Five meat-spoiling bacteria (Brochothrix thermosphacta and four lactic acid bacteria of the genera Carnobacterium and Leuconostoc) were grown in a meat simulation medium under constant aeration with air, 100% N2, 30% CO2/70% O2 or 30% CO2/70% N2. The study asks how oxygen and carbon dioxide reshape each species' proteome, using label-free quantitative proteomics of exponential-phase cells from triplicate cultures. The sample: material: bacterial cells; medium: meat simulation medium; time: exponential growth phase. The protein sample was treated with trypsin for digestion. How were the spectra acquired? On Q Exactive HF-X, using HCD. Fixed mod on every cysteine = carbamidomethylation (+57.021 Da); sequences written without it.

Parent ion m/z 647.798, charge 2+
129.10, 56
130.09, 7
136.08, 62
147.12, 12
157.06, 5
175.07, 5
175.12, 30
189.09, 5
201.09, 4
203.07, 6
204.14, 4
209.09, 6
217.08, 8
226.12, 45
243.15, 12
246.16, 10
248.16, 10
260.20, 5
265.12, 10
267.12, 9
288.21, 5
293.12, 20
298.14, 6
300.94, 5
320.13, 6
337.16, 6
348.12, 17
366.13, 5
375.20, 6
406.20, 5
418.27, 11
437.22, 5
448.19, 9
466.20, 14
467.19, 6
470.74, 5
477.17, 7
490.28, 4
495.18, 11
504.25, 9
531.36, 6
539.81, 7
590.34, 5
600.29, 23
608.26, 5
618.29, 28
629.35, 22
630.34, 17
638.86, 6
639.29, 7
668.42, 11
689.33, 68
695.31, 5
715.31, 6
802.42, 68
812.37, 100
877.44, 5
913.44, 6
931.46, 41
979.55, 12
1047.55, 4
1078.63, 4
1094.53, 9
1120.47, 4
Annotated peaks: 175.12 y1, 437.22 y3, 600.29 y4, 715.31 y5, 812.37 y6, 470.74 y7++, 695.31 b6, 1120.47 b9, 466.20 b4-NH3, 639.29 precursor-NH3++, 136.08 immonium Y
Assignment: (pyro)-QENKPDYFDR - 0.99
Share of listed intensity explained: 28%
Source protein: Bifunctional protein GlmU (glmU, A0AAW9JRB1)
Protein positions: 443-452
Measured neutral mass: 1293.581 Da